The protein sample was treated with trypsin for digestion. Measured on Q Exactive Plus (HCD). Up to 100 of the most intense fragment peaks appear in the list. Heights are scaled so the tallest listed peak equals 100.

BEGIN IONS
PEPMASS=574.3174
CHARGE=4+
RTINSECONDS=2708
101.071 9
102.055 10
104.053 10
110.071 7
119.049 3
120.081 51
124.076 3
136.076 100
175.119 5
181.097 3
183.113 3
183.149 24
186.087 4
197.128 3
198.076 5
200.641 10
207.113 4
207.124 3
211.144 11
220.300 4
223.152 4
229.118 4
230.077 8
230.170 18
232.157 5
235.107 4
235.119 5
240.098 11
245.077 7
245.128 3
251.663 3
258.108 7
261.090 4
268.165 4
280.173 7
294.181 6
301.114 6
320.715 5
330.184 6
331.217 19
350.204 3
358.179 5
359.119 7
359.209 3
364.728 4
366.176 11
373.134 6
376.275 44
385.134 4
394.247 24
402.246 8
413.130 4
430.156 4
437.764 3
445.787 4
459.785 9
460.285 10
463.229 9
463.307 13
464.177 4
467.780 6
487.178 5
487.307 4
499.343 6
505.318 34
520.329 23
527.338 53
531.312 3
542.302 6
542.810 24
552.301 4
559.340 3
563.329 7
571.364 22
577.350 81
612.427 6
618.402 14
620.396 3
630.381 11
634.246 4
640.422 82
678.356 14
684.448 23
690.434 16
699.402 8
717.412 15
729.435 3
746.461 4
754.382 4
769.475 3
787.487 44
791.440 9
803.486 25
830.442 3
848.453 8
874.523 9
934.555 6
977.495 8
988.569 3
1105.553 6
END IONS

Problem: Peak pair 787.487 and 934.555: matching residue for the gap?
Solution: Gap 147.068: phenylalanine (F), residue mass 147.068.

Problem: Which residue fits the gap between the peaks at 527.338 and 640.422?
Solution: Gap: 113.084 | Match: leucine or isoleucine (L/I) | Residue mass: 113.084

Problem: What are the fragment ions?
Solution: 101.07 [immonium Q], 102.06 [immonium E], 120.08 [immonium F], 136.08 [immonium Y], 183.15 [internal PL-CO], 186.09 [internal AN], 197.13 [internal PV], 207.11 [internal YA-CO], 211.14 [internal PL], 223.15 [y2-H2O++], 230.08 [internal ND], 230.17 [whole tag], 232.16 [y2++], 235.11 [internal YA], 240.10 [internal EQ-H2O], 245.08 [internal DE], 245.13 [internal FP], 251.66 [y3-H2O++], 258.11 [internal EQ], 268.17 [internal PLG], 280.17 [y4-H2O++], 301.11 [internal AND], 331.22 [b1], 359.12 [internal NDE], 373.13 [internal DEQ], 376.28 [y1], 394.25 [y6++], 430.16 [internal ANDE], 463.31 [y2], 464.18 [internal YAND], 467.78 [y7++], 487.18 [internal NDEQ], 499.34 [a3], 520.33 [y3], 527.34 [b3], 559.34 [y4-H2O], 577.35 [y4], 612.43 [a4], 640.42 [b4], 690.43 [y5], 769.48 [y6-H2O], 787.49 [y6], 803.49 [b5], 874.52 [b6], 934.56 [y7], 988.57 [b7]

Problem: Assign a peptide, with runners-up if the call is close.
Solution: [TMT6plex]-TPVLYANDEQFPLGGSK[TMT6plex] (99%)

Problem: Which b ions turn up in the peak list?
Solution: b1, b3, b4, b5, b6 and b7.

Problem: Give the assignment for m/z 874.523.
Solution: What appears at m/z 874.523 is b6, namely the first 6 residues (TPVLYA), charge 1+.

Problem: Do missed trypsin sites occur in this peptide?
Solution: Missed cleavages: none.

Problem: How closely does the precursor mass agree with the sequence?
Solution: The m/z calculates to 574.3163, so the error is +2.0 ppm.